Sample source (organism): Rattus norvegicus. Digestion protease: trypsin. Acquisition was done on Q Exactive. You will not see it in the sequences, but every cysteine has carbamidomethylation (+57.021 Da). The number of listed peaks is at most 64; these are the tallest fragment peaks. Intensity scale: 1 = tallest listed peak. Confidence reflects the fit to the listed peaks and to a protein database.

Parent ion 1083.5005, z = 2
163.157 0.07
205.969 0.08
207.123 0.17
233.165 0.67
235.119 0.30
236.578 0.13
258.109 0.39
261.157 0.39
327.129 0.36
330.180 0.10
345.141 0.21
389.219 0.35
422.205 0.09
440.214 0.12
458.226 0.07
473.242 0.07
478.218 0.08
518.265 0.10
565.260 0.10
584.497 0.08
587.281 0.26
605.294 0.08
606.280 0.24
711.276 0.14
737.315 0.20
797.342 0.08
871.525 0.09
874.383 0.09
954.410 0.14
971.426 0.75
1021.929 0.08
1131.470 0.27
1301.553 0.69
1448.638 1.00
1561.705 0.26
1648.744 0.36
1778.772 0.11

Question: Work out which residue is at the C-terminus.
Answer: K, lysine.

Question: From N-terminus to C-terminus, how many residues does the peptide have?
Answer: Number of residues: 18.

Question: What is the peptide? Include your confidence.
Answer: FIQESIFGLCPHMTEDNK, 99%

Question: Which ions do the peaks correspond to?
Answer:
mz,ion
1448.638,y12
971.426,y8
1301.553,y11
233.165,a2
261.157,b2
258.109,internal QE
327.129,internal QES-18
1648.744,y14
389.219,b3
235.119,internal PH
1131.470,y9
1561.705,y13
587.281,b5-18
606.280,y5
345.141,internal QES
737.315,y6
207.123,internal PH-28
711.276,internal PHMTED
954.410,y8-17
518.265,b4
874.383,y7
605.294,b5
458.226,internal IQES

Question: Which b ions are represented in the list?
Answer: b2, b3, b4 and b5.

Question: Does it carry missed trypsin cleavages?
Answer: No, none.